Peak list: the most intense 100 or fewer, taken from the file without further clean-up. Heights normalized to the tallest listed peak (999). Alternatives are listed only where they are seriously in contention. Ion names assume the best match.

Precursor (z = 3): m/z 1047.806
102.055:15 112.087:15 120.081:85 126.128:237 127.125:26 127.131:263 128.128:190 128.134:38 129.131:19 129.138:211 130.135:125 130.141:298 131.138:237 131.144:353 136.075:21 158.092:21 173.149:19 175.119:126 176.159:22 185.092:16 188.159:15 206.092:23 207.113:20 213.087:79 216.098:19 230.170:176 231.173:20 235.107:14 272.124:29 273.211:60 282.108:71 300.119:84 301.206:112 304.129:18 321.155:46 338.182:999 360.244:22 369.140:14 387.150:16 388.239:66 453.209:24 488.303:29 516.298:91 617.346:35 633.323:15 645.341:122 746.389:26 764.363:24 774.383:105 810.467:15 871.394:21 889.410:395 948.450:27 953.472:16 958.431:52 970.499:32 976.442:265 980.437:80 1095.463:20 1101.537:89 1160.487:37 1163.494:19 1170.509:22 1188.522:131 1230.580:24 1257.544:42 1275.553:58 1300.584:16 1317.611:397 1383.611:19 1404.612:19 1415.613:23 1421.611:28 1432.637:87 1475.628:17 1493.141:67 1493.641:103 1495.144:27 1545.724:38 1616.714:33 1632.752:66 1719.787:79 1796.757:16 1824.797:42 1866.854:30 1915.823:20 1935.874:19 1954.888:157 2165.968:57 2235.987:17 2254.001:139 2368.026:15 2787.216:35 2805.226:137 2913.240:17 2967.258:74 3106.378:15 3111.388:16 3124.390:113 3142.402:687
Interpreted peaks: imm(E) at 102.06, imm(R-NH3) at 112.09, imm(F) at 120.08, reporter ion at 126.13, reporter ion at 127.13, reporter ion at 127.13, reporter ion at 128.13, reporter ion at 128.13, reporter ion at 129.13, reporter ion at 129.14, reporter ion at 130.14, reporter ion at 130.14, reporter ion at 131.14, reporter ion at 131.14, imm(Y) at 136.08, y1-NH3 at 158.09, y1 at 175.12, internal SP at 185.09, internal SF-CO at 207.11, internal PD at 213.09, internal SQ at 216.10, tag ion at 230.17, tag ion 13C at 231.17, internal SF at 235.11, a1 at 273.21, internal DSP-H2O at 282.11, internal DSP at 300.12, b1 at 301.21, y2-NH3 at 321.16, y2 at 338.18, a2 at 360.24, internal QEE-H2O at 369.14, internal QEE at 387.15, b2 at 388.24, y3 at 453.21, a3 at 488.30, b3 at 516.30, a4 at 617.35, internal C(+57.02)K(+229.16)D at 633.32, b4 at 645.34, a5 at 746.39, y10-H2O^2 at 764.36, b5 at 774.38, y4 at 810.47, b6-H2O at 871.39, b6 at 889.41, a7 at 948.45, y5-NH3 at 953.47, b7-H2O at 958.43, y5 at 970.50, b7 at 976.44, y6 at 1101.54, b9-H2O at 1170.51, b9 at 1188.52, y7 at 1230.58, b10-H2O at 1257.54, b10 at 1275.55, y8-NH3 at 1300.58, y8 at 1317.61, b11-H2O at 1404.61, y9-NH3 at 1415.61, y9 at 1432.64, b22-NH3^2 at 1475.63, y10 at 1545.72, y11 at 1632.75, y12 at 1719.79, b15 at 1824.80, y13 at 1866.85, y14-H2O at 1935.87, y16 at 2165.97, y17-NH3 at 2235.99, y18 at 2368.03, b21-NH3 at 2787.22
Matches:
* (+229.16)-ASQEEDSPDSFSSLDSEMC(+57.02)K(+229.16)DYR (confidence 99%)
Elemental formula: C124[13C]8H203N31[15N]2O51S2; Monoisotopic mass: 3140.3956 Da; Bonds covered: 21 of 22; From protein: Serine protease inhibitor Kazal-type 5 (SPINK5, Q9NQ38); Protein positions: 975-997; Taxon: Homo sapiens; Measured neutral mass: 3140.396 Da; Order not shown by the fragments: P8-D9

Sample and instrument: Sample species: Homo sapiens. Sample conditions: material: esophageal biopsy; multiplexed: Barrett's esophagus, paired adjacent normal and non-Barrett's control biopsies. The enzyme used for digestion was trypsin. Instrument for these spectra: Q Exactive HF-X. Processing: isotope clusters collapsed and converted to charge 1; other peaks left as measured.